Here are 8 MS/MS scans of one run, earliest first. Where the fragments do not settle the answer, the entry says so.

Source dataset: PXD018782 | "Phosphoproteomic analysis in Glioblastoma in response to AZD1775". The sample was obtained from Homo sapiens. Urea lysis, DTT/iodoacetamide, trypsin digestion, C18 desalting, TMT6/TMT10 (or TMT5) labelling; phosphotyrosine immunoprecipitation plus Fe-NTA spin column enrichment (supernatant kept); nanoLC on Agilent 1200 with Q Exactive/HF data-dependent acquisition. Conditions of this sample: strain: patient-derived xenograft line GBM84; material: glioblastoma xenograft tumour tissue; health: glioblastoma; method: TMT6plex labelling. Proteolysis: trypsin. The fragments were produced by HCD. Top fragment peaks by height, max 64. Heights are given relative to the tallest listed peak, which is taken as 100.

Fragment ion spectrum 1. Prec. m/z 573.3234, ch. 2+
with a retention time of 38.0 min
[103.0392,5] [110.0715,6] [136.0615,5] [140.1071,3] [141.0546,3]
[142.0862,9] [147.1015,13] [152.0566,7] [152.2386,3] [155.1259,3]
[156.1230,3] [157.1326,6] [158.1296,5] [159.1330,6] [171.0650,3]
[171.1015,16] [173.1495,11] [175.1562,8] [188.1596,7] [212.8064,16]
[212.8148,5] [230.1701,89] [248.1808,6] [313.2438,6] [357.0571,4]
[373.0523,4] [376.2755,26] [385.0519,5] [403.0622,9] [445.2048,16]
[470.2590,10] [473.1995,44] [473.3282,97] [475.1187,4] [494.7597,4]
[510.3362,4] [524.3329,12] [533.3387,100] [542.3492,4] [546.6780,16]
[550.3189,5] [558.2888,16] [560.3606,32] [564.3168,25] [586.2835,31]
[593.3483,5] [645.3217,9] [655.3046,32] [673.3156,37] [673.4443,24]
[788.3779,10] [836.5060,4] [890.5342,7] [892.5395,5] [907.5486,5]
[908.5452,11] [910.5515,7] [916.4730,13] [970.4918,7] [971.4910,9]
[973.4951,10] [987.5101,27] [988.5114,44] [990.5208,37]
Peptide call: not identified

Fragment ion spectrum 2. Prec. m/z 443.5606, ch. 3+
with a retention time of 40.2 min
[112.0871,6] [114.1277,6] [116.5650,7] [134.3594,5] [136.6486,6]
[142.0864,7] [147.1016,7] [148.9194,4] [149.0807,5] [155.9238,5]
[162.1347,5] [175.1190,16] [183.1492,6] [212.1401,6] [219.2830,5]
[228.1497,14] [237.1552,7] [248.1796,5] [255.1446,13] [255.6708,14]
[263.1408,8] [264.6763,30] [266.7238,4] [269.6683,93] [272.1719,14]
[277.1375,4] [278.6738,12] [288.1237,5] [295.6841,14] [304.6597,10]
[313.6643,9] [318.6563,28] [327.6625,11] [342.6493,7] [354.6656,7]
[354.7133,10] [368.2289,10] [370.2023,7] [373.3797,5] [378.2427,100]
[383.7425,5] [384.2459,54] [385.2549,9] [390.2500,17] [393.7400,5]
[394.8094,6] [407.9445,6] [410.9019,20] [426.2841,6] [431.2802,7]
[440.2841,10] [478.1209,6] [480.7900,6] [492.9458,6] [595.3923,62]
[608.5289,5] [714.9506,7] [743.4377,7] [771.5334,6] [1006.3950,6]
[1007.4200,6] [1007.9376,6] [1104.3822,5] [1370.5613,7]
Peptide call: (tmt)-S(ph)RT(ph)PLLPR
Match confidence: 75%
Other candidates: anything else - 25%
Fragment annotation: 112.09 imm. R-NH3, 175.12 y1, 228.15 b2-H3PO4++, 255.14 y2-NH3, 272.17 y2, 277.14 b2++, 318.66 b3-H3PO4++, 368.23 y3-NH3, 385.25 y3, 410.90 precursor-H3PO4+++, 595.39 y5

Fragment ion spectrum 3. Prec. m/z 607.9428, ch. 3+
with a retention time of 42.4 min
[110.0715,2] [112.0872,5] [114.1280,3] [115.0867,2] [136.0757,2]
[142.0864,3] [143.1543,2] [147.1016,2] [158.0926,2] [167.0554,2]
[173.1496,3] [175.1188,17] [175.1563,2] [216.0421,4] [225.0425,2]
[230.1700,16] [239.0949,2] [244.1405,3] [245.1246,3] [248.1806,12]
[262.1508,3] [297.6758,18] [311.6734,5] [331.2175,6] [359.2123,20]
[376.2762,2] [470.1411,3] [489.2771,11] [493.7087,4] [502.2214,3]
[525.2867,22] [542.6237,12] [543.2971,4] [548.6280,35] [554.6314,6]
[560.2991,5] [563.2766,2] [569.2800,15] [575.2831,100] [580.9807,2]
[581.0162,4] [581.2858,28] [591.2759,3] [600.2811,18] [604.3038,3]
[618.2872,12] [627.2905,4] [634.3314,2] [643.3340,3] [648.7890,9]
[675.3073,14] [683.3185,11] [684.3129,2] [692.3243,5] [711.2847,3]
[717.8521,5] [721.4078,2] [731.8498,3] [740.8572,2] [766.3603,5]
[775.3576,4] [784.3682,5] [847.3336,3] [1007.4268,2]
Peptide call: (tmt)-EPS(ph)PVRY(ph)DNLSR
Match confidence: 99%
Modifications: a TMT 6/10/11-plex tag on the N-terminus, phosphorylation on S3 and phosphorylation on Y7 | Chemical formula: C69[13C]4H119N20[15N]O29P2 | Monoisotopic mass: 1820.8062 Da | Intensity explained: 57% | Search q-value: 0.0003
Fragment annotation: 112.09 imm. R-NH3, 136.08 imm. Y, 158.09 y1-NH3, 175.12 y1, 216.04 imm. Y(ph), 230.17 cleaved tag, 244.14 y2-H2O, 245.12 y2-NH3, 262.15 y2, 331.22 a1, 359.21 b1, 489.28 y4, 493.71 y7-NH3++, 502.22 y7++, 525.29 b3-H3PO4, 575.28 precursor-H3PO4+++, 591.28 y9-H2O++, 600.28 y9++, 604.30 y5, 618.29 b8-H3PO4++, 675.31 b9-H3PO4++, 683.32 y11-H3PO4++, 711.28 int. PVRY(ph)D, 721.41 b5-H3PO4, 731.85 b10-H3PO4++, 775.36 b11-H3PO4++, 847.33 y6

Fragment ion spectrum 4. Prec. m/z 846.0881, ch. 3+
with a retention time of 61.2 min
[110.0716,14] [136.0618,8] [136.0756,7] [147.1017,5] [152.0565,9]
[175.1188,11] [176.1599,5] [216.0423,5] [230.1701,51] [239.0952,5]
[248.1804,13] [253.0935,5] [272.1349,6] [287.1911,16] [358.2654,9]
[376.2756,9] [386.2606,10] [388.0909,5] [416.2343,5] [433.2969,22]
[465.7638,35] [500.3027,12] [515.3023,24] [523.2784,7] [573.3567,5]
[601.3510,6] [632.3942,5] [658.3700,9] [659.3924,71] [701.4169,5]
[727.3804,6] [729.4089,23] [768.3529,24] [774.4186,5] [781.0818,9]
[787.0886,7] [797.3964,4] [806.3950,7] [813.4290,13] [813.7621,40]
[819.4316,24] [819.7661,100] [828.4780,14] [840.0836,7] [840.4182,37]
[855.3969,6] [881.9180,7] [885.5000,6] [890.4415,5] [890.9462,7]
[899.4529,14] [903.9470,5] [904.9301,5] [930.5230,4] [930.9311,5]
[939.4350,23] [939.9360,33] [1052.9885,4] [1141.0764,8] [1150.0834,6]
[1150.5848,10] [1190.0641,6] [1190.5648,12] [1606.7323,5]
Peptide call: (tmt)-GVNTGAVGSY(ph)IYDRDPEGK(tmt)
Match confidence: 65%
Other candidates: (tmt)-GVNTGAVGSYIY(ph)DRDPEGK(tmt) - 30%
Fragment annotation under the best match: 136.08 imm. Y, 216.04 imm. Y(ph), 230.17 cleaved tag, 272.13 int. DR, 287.19 b1, 358.27 a2, 376.28 y1, 386.26 b2, 388.09 int. GSY(ph), 433.30 y2, 465.76 y6++, 500.30 b3, 523.28 y7++, 573.36 a4, 601.35 b4, 658.37 b5, 659.39 y4, 701.42 a6, 729.41 b6, 774.42 y5, 813.43 precursor-H3PO4+++, 828.48 b7, 840.08 precursor-H2O+++, 840.42 precursor-NH3+++, 881.92 b14++, 885.50 b8, 930.52 y6, 939.44 b15++, 939.94 b15++ M+1, 1606.73 b13

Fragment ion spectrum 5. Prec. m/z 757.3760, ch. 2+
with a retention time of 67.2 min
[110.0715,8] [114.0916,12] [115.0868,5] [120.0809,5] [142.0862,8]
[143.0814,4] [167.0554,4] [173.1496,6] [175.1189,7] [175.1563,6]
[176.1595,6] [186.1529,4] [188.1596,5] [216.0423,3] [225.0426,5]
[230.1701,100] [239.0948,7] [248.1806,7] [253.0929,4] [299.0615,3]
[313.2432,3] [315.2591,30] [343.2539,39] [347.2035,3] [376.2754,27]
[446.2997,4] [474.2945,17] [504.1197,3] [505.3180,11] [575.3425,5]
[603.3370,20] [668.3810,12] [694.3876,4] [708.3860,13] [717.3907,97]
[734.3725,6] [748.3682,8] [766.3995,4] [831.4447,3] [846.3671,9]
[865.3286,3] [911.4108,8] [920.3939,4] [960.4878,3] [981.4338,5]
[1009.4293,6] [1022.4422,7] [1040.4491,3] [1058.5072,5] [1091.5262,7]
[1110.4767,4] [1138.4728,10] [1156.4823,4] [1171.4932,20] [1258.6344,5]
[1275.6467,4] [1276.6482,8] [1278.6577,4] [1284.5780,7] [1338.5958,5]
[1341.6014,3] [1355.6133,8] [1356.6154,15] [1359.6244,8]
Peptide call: (tmt)-IMEY(ph)YEK(tmt)
Match confidence: 98%
Modifications: a TMT 6/10/11-plex tag on the N-terminus, phosphorylation on Y4 and a TMT 6/10/11-plex tag on K7 | Chemical formula: C61[13C]8H107N10[15N]2O21PS | Monoisotopic mass: 1512.7341 Da | Intensity explained: 54% | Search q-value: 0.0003
Fragment annotation: 216.04 imm. Y(ph), 230.17 cleaved tag, 315.26 a1, 343.25 b1, 376.28 y1, 446.30 a2, 474.29 b2, 504.12 int. MEY(ph), 505.32 y2, 575.34 a3, 603.34 b3, 668.38 y3, 708.39 precursor-H3PO4++, 748.37 precursor-H2O++, 846.37 b4, 911.41 y4, 981.43 a5, 1009.43 b5, 1022.44 y5-H2O, 1040.45 y5, 1110.48 a6, 1138.47 b6, 1171.49 y6

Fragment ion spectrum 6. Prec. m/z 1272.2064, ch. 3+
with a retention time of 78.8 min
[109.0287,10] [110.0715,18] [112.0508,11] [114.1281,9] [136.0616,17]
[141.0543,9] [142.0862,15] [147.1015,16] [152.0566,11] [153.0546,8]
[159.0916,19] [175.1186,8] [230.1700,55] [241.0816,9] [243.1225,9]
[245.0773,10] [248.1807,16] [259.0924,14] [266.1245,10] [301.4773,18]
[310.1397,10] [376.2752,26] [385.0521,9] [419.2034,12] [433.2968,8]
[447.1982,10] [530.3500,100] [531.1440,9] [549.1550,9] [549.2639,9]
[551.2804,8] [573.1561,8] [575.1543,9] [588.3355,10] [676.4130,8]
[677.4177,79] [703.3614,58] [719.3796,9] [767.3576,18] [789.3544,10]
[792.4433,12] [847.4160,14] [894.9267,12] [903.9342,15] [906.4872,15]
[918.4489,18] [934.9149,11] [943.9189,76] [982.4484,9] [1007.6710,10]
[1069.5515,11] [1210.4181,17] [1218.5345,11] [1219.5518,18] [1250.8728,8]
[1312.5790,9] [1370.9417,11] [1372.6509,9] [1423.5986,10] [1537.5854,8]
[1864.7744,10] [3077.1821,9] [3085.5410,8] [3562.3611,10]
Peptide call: (tmt)-M(ox)AGFDGSAWDEEEEEPPDHQY(ph)YNDFPGK(tmt)
Match confidence: 85%
Other candidates: anything else - 15%
Modifications: a TMT 6/10/11-plex tag on the N-terminus, oxidation on M1, phosphorylation on Y21 and a TMT 6/10/11-plex tag on K28 | Chemical formula: C160[13C]8H231N36[15N]2O60PS | Monoisotopic mass: 3813.5860 Da | Intensity explained: 64% | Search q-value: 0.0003
Fragment annotation: 110.07 imm. H, 159.09 imm. W, 230.17 cleaved tag, 241.08 int. EE-H2O, 245.08 int. DE, 259.09 int. EE, 266.12 int. HQ, 310.14 int. PPD, 376.28 y1, 433.30 y2, 447.20 int. PPDH, 530.35 y3, 588.34 b4-CH4SO, 677.42 y4, 703.36 b5-CH4SO, 767.36 b5, 789.35 y10++, 792.44 y5, 847.42 b7-CH4SO, 906.49 y6, 918.45 b8-CH4SO, 934.91 y13-H2O++, 943.92 y13++, 982.45 b8, 1069.55 y7, 1219.55 b10-CH4SO, 1250.87 precursor-CH4SO+++, 1312.58 y8, 1864.77 b15-CH4SO

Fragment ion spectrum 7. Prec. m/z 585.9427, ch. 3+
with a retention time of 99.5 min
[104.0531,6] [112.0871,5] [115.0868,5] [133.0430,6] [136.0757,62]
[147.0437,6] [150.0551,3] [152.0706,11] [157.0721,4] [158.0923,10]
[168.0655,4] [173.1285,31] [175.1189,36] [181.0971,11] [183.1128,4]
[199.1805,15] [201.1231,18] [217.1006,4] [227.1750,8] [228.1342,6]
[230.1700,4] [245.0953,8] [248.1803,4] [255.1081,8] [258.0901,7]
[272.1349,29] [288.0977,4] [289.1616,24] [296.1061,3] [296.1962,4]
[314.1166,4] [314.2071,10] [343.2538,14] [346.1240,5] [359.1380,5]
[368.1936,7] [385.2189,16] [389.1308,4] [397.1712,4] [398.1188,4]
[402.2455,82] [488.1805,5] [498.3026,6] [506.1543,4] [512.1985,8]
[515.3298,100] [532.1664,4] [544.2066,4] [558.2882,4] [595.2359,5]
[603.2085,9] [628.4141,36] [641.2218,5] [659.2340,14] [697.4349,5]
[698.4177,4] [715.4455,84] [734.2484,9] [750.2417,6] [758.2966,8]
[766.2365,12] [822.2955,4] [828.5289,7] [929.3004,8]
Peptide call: unknown

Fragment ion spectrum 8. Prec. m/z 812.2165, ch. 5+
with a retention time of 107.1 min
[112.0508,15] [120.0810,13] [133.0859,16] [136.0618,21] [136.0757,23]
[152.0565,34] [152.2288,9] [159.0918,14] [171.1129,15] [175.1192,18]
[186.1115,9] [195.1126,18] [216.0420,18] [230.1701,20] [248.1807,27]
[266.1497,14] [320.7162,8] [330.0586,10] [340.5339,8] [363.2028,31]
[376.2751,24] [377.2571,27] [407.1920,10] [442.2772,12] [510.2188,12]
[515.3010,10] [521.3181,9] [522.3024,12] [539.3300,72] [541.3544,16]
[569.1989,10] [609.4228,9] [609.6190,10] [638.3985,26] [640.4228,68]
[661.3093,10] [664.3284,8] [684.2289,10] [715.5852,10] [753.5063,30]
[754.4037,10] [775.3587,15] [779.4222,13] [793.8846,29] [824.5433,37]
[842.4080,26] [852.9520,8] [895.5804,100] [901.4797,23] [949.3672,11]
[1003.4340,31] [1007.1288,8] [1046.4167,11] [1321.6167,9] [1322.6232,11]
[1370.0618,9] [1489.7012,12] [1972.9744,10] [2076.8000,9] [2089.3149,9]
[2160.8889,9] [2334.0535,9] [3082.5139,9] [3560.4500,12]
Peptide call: (tmt)-TPLVLAAPPPDSPPAEDVYDVPPPAPDLY(ph)DVPPGLR
Match confidence: 90%
Modifications: a TMT 6/10/11-plex tag on the N-terminus and phosphorylation on Y29 | Chemical formula: C182[13C]4H284N40[15N]O58P | Monoisotopic mass: 4056.0376 Da | Intensity explained: 57% | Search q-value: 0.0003
Fragment annotation: 136.08 imm. Y, 171.11 int. GL, 175.12 y1, 195.11 int. PP, 216.04 imm. Y(ph), 230.17 cleaved tag, 266.15 int. APP, 363.20 int. APPP, 407.19 int. PPPD, 442.28 y4, 510.22 int. PPAED, 522.30 y5-NH3, 539.33 y5, 541.35 b3, 569.20 int. PDLY(ph), 638.40 y6, 640.42 b4, 661.31 y11++, 684.23 int. PDLY(ph)D, 753.51 b5, 793.88 y14++, 824.54 b6, 842.41 y15++, 895.58 b7, 1321.62 y11, 1322.62 y11 M+1, 1489.70 y13